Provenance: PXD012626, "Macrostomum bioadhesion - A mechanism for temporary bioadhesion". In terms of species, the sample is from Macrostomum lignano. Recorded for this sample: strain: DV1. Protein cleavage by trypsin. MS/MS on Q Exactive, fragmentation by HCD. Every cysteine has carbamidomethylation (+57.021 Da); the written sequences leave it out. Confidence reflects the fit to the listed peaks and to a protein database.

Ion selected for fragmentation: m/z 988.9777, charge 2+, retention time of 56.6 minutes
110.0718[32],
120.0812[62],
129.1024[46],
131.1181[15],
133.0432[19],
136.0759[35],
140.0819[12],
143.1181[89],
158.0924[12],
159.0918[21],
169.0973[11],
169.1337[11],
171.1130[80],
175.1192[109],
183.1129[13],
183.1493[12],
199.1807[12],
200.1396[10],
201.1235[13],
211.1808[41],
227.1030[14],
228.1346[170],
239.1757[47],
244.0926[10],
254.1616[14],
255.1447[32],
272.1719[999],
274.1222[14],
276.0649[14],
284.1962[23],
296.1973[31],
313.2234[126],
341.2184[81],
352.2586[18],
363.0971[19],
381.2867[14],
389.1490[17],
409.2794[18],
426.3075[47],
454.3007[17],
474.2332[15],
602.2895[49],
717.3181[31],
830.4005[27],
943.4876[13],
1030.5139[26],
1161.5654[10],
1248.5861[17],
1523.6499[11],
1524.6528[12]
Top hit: GLGLLCDSMSLLDQSDPR (99%)
Modifications: only the fixed ones | Molecular formula: C81H137N23O30S2 | Precursor mass error: +3.3 ppm | Share of listed intensity explained: 83% | Bonds covered: 14 of 17 | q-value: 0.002 | Precursor neutral mass: 1975.941 Da | Residues the ladder does not order: G1-L2, C6-D7, S15-D16
Peak annotations: 133.04 imm C(cam) | 143.12 a2 | 158.09 y1-NH3 | 171.11 b2 | 175.12 y1 | 183.11 SL-H2O internal | 200.14 a3 | 201.12 SL internal | 228.13 b3 | 244.09 DQ internal | 254.16 y2-H2O | 255.14 y2-NH3 | 272.17 y2 | 274.12 LC internal | 276.06 CD internal | 284.20 LGL internal | 313.22 a4 | 341.22 b4 | 363.10 CDS internal | 389.15 LCD internal | 426.31 a5 | 454.30 b5 | 474.23 y4 | 602.29 y5 | 717.32 y6 | 830.40 y7 | 943.49 y8 | 1030.51 y9 | 1161.57 y10 | 1248.59 y11 | 1523.65 y13 | 1524.65 y13 isotope